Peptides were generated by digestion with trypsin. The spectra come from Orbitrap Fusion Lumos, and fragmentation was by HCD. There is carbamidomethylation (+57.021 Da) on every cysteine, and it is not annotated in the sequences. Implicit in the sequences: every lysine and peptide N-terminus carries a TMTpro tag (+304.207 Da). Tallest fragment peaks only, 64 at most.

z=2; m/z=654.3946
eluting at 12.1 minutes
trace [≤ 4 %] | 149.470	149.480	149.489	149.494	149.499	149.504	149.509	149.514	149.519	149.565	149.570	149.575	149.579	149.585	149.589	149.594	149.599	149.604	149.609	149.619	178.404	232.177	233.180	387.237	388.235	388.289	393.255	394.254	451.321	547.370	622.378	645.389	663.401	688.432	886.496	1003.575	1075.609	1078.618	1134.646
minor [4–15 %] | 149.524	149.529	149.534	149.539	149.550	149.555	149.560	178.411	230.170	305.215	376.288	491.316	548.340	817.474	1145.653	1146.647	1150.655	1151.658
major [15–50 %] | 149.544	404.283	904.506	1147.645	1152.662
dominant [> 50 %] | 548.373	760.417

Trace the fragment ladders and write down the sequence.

From precursor m/z 654.3946 and charge 2+, the neutral mass comes to 1306.775 Da.

y series from the C-terminal end, starting value H2O + H+ (19.018):
y1 451.321: +432.303 = K(+304.21)
y2 548.373: +97.052 = P
y3 663.401: +115.028 = D
y5 817.474: +154.073 = a gap that may be G + P (this step gives no order)
y6 904.506: +87.032 = S
MH+ exceeds the last y ion by 403.28, corresponding to V with the terminal +304.21

With a proton (1.007) as the starting point, the b ladder from the N-terminus reads:
b1 404.283: +403.276 = V with the terminal +304.21
b2 491.316: +87.033 = S
b3 548.340: +57.024 = G
b4 645.389: +97.049 = P
b5 760.417: +115.028 = D
Whole peptide (MH+, less water) minus the last b ion: 529.35 = a gap that may be K(+304.21) + P (this step gives no order)

The peptide matched here is VSGPDPK; its mass is calculated as 1306.774 Da.

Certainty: 0.98
Labelled peaks: 305.215 intact tag, 376.288 a1, 404.283 b1, 451.321 y1, 491.316 b2, 548.340 b3, 548.373 y2, 645.389 b4, 663.401 y3, 760.417 b5, 817.474 y5, 886.496 y6-H2O, 904.506 y6